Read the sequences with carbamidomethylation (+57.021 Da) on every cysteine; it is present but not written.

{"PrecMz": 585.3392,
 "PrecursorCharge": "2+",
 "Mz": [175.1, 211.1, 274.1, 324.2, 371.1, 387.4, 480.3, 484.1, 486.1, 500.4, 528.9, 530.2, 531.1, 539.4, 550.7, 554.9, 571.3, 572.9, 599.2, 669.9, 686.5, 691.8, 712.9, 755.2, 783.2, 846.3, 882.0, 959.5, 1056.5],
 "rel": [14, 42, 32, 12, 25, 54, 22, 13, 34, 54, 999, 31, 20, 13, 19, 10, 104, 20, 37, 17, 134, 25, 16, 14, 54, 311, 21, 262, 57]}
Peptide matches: {"IPLCDALIVR": "firm"}
Theoretical neutral mass: 1168.6638 Da
Precursor mass error: +0.0 ppm
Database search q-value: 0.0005
Measured neutral mass: 1168.664 Da
Order not fixed by the main ion series: none
Peak identities: 175.1: y1 | 211.1: b2 | 274.1: y2 | 324.2: b3 | 387.4: y3 | 480.3: y8++ | 500.4: y4 | 528.9: y9++ | 571.3: y5 | 599.2: b5 | 686.5: y6 | 783.2: b7 | 846.3: y7 | 959.5: y8 | 1056.5: y9

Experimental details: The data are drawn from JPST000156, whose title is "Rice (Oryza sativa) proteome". Sample from Oryza sativa. Recorded for this sample: material: undifferentiated cultured cells; extract: tryptic digest; fraction: SCX fraction 2. Digestion protease: trypsin. MS/MS acquired on LTQ Orbitrap. Fragments were measured at unit resolution, so match them within 0.5 m/z.